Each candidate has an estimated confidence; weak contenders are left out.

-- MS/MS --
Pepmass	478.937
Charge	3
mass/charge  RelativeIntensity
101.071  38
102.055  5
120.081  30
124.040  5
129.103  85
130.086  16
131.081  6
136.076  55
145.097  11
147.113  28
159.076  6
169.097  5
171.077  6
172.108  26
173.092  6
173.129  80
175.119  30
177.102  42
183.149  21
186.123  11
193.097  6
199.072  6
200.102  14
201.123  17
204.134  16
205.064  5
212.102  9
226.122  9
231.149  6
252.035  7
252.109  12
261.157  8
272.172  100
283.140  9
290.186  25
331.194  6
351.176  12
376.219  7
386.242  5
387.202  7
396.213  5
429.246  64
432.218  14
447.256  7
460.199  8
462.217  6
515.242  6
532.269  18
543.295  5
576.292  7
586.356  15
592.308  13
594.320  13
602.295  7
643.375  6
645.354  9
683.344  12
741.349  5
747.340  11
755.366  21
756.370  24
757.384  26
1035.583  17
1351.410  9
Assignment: QSALYTK(+57.02)PIQTK (70%)
Annotation: y1 +K = 147.113, y3 +QT = 376.219, y5 +PI = 586.356, y6(2+) +K(+57.02) = 386.242, y8 +YT = 1035.583, b10(2+) = 594.320, y1-H2O = 129.103, y1-NH3 = 130.086, y11-NH3(2+) = 645.354, b2-NH3 = 199.072, a1 = 101.071, imm. Y = 136.076

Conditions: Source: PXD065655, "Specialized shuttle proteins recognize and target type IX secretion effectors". Taxonomy: Flavobacterium johnsoniae. Sample details: strain: CJ1827 (streptomycin-resistant derivative of ATCC 17061); material: cell lysate; medium: Casitone Yeast Extract (CYE); extract: anti-GFP co-immunoprecipitation after DSSO cross-linking. Proteins were subjected to digestion with trypsin. Tandem mass spectra were obtained on Q Exactive Plus. These are deconvoluted peaks, so an ion of higher charge, the precursor included, can appear at its 1+ m/z.